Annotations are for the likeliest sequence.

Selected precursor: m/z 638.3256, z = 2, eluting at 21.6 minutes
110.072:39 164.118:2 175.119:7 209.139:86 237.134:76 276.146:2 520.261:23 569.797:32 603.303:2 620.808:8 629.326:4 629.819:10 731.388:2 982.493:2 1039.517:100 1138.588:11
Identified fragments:
  1039.517 y9
  209.139 a2
  237.134 b2
  110.072 immonium H
  569.797 y10²⁺
  520.261 y9²⁺
  1138.588 y10
  629.819 precursor-NH3²⁺
  175.119 y1
  629.326 precursor-H2O²⁺
  276.146 b3-H2O
  982.493 y8
  603.303 y4
  731.388 y5
Top hit: HVGGGHKQHYR - confident
PTMs: none | Molecular formula: C55H82N22O14 | Cleavages seen: 6 of 10 | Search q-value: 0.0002 | Protein: Large ribosomal subunit protein uL2 (rplB, Q88QN2) | Location: 53-63 | Species: Pseudomonas putida | Observed mass: 1274.637 Da | Order taken from the database: G4-H6, Q8-Y10

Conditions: Source species: Pseudomonas putida KT2440. Sample details: strain: PaW85 (KT2440 isogenic); material: whole cells; genotype: rluA deletion; medium: M9 glucose + casamino acids; time: mid-log phase. Enzymatic digestion was performed using trypsin. Run on LTQ Orbitrap XL.